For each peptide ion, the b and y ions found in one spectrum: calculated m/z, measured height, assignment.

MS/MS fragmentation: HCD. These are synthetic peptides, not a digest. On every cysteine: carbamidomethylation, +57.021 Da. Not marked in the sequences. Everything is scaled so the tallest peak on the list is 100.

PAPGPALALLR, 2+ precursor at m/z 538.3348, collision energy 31
  169.0972 -> I=11 <b2>
  175.1190 -> I=1 <y1>
  323.1714 -> I=4 <b4>
  377.2527 -> I=24 <y7^2>
  401.2871 -> I=2 <y3>
  405.7634 -> I=3 <y8^2>
  454.2898 -> I=100 <y9^2>
  472.3242 -> I=7 <y4>
  489.8084 -> I=8 <y10^2>
  585.4083 -> I=6 <y5>
  656.4454 -> I=4 <y6>
  753.4981 -> I=11 <y7>
  810.5196 -> I=15 <y8>
  907.5724 -> I=26 <y9>
  978.6095 -> I=2 <y10>

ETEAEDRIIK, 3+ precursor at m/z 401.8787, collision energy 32
  147.1128 -> I=100 <y1>
  187.1441 -> I=2 <y3^2>
  231.0975 -> I=16 <b2>
  260.1969 -> I=22 <y2>
  265.1947 -> I=14 <y4^2>
  322.7081 -> I=35 <y5^2>
  373.2809 -> I=3 <y3>
  387.2294 -> I=32 <y6^2>
  422.7480 -> I=83 <y7^2>
  487.2693 -> I=23 <y8^2>
  529.3820 -> I=19 <y4>
  537.7931 -> I=4 <y9^2>
  644.4090 -> I=30 <y5>
  773.4516 -> I=27 <y6>
  844.4887 -> I=18 <y7>

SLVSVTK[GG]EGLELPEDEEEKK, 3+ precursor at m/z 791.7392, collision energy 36
  147.1128 -> I=9 <y1>
  201.1234 -> I=82 <b2>
  275.2078 -> I=15 <y2>
  300.1918 -> I=10 <b3>
  387.2238 -> I=8 <b4>
  404.2504 -> I=7 <y3>
  502.2326 -> I=19 <y8^2>
  533.2930 -> I=9 <y4>
  662.3356 -> I=15 <y5>
  777.3625 -> I=16 <y6>
  906.4051 -> I=11 <y7>
  944.4627 -> I=5 <y15^2>
  1003.4578 -> I=100 <y8>
  1037.5129 -> I=2 <y17^2>
  1116.5419 -> I=19 <y9>
  1245.5845 -> I=12 <y10>
  1358.6686 -> I=3 <y11>
  1415.6901 -> I=14 <y12>
  1544.7327 -> I=7 <y13>

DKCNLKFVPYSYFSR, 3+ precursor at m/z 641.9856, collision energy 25
  175.1190 -> I=3 <y1>
  244.1292 -> I=6 <b2>
  262.1510 -> I=1 <y2>
  380.1945 -> I=2 <b6^2>
  404.1598 -> I=3 <b3>
  409.2194 -> I=5 <y3>
  453.7287 -> I=16 <b7^2>
  460.2191 -> I=100 <y7^2>
  503.2629 -> I=62 <b8^2>
  509.7533 -> I=8 <y8^2>
  518.2028 -> I=2 <b4>
  551.7893 -> I=8 <b9^2>
  572.2827 -> I=8 <y4>
  631.2868 -> I=10 <b5>
  633.3210 -> I=9 <b10^2>
  647.3350 -> I=3 <y10^2>
  659.3148 -> I=27 <y5>
  676.8370 -> I=3 <b11^2>
  703.8770 -> I=1 <y11^2>
  758.3687 -> I=1 <b12^2>
  759.3818 -> I=9 <b6>
  760.8984 -> I=4 <y12^2>
  822.3781 -> I=13 <y6>
  840.9138 -> I=21 <y13^2>
  906.4502 -> I=4 <b7>
  919.4308 -> I=92 <y7>
  1005.5186 -> I=25 <b8>
  1018.4993 -> I=4 <y8>
  1165.5676 -> I=3 <y9>

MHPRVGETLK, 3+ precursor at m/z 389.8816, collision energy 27
  147.1128 -> I=12 <y1>
  260.1969 -> I=2 <y2>
  269.1067 -> I=34 <b2>
  361.2445 -> I=2 <y3>
  450.2691 -> I=100 <y8^2>
  454.7240 -> I=3 <b8^2>
  518.7985 -> I=23 <y9^2>
  646.3770 -> I=1 <y6>
  899.5309 -> I=2 <y8>
  908.4407 -> I=2 <b8>

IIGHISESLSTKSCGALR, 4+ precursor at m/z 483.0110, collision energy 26
  175.1190 -> I=5 <y1>
  227.1754 -> I=9 <b2>
  288.2030 -> I=1 <y2>
  327.1712 -> I=3 <y9^3>
  332.1658 -> I=3 <y6^2>
  364.8658 -> I=2 <y10^3>
  375.7109 -> I=3 <b7^2>
  396.2133 -> I=13 <y7^2>
  416.2616 -> I=4 <y4>
  419.2269 -> I=3 <b8^2>
  421.2558 -> I=11 <b4>
  446.7371 -> I=14 <y8^2>
  490.2531 -> I=87 <y9^2>
  534.3398 -> I=4 <b5>
  546.7952 -> I=22 <y10^2>
  549.2824 -> I=26 <y15^3>
  568.2896 -> I=99 <y16^3>
  576.2922 -> I=10 <y5>
  590.3112 -> I=27 <y11^2>
  605.9843 -> I=100 <y17^3>
  621.3719 -> I=2 <b6>
  654.8325 -> I=9 <y12^2>
  663.3243 -> I=28 <y6>
  698.3484 -> I=37 <y13^2>
  750.4145 -> I=5 <b7>
  754.8905 -> I=31 <y14^2>
  791.4193 -> I=7 <y7>
  837.4465 -> I=16 <b8>
  892.4669 -> I=1 <y8>
  979.4990 -> I=3 <y9>

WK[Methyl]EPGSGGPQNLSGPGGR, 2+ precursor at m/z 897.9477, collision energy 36
  175.1190 -> I=3 <y1>
  329.1972 -> I=13 <b2>
  386.2146 -> I=6 <y4>
  443.2361 -> I=7 <y5>
  458.2398 -> I=28 <b3>
  530.2681 -> I=11 <y6>
  643.3522 -> I=7 <y7>
  669.3315 -> I=12 <y15^2>
  757.3951 -> I=5 <y8>
  804.9081 -> I=10 <y17^2>
  982.5065 -> I=9 <y10>
  1039.5280 -> I=6 <y11>
  1096.5494 -> I=10 <y12>
  1183.5814 -> I=5 <y13>
  1240.6029 -> I=9 <y14>
  1337.6556 -> I=100 <y15>
  1466.6982 -> I=25 <y16>

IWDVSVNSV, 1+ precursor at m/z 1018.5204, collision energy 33
  205.1183 -> I=3 <y2>
  300.1707 -> I=34 <b2>
  319.1612 -> I=7 <y3>
  415.1976 -> I=100 <b3>
  505.2617 -> I=1 <y5>
  514.2660 -> I=7 <b4>
  601.2980 -> I=7 <b5>
  700.3665 -> I=2 <b6>

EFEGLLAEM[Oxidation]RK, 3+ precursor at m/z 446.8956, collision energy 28
  147.1128 -> I=3 <y1>
  225.6283 -> I=2 <y3^2>
  277.1183 -> I=6 <b2>
  290.1496 -> I=3 <y4^2>
  303.2139 -> I=2 <y2>
  325.6682 -> I=35 <y5^2>
  382.2102 -> I=68 <y6^2>
  438.7522 -> I=14 <y7^2>
  450.2493 -> I=12 <y3>
  467.2629 -> I=100 <y8^2>
  531.7842 -> I=71 <y9^2>
  579.2919 -> I=25 <y4>
  605.3184 -> I=6 <y10^2>
  650.3290 -> I=55 <y5>
  763.4131 -> I=21 <y6>
  933.5186 -> I=2 <y8>

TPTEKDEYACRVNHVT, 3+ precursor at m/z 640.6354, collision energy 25
  110.0706 -> I=14 <imm H>
  120.0655 -> I=2 <y1>
  199.1077 -> I=7 <b2>
  219.1339 -> I=11 <y2>
  356.1928 -> I=2 <y3>
  429.1980 -> I=2 <b4>
  557.2930 -> I=2 <b5>
  560.2719 -> I=5 <y9^2>
  624.7932 -> I=5 <y10^2>
  672.3199 -> I=5 <b6>
  682.3066 -> I=5 <y11^2>
  725.8352 -> I=2 <b12^2>
  746.3541 -> I=7 <y12^2>
  782.8566 -> I=34 <b13^2>
  801.3625 -> I=7 <b7>
  810.8754 -> I=7 <y13^2>
  851.3861 -> I=100 <b14^2>
  861.3992 -> I=14 <y14^2>
  909.9256 -> I=2 <y15^2>

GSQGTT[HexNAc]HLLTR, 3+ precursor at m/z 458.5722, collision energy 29
  145.0608 -> I=36 <b2>
  175.1190 -> I=52 <y1>
  273.1194 -> I=8 <b3>
  276.1666 -> I=59 <y2>
  320.2005 -> I=27 <y5^2>
  330.1408 -> I=24 <b4>
  389.2507 -> I=100 <y3>
  502.3347 -> I=100 <y4>
  639.3937 -> I=99 <y5>

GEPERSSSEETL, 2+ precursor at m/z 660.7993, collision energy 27
  132.1019 -> I=13 <y1>
  187.0713 -> I=22 <b2>
  233.1496 -> I=55 <y2>
  362.1922 -> I=4 <y3>
  480.2069 -> I=6 <b9^2>
  491.2348 -> I=1 <y4>
  544.7281 -> I=21 <b10^2>
  567.7673 -> I=100 <y10^2>
  569.2678 -> I=5 <b5>
  578.2668 -> I=2 <y5>
  595.2520 -> I=41 <b11^2>
  656.2998 -> I=3 <b6>
  743.3318 -> I=7 <b7>
  830.3639 -> I=7 <b8>
  908.4319 -> I=3 <y8>
  959.4065 -> I=26 <b9>
  1037.4746 -> I=2 <y9>
  1088.4491 -> I=68 <b10>
  1134.5273 -> I=34 <y10>
  1189.4967 -> I=14 <b11>

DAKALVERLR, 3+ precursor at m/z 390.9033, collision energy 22
  187.0713 -> I=7 <b2>
  393.2532 -> I=14 <y6^2>
  428.7718 -> I=100 <y7^2>
  492.8193 -> I=79 <y8^2>
  528.3378 -> I=7 <y9^2>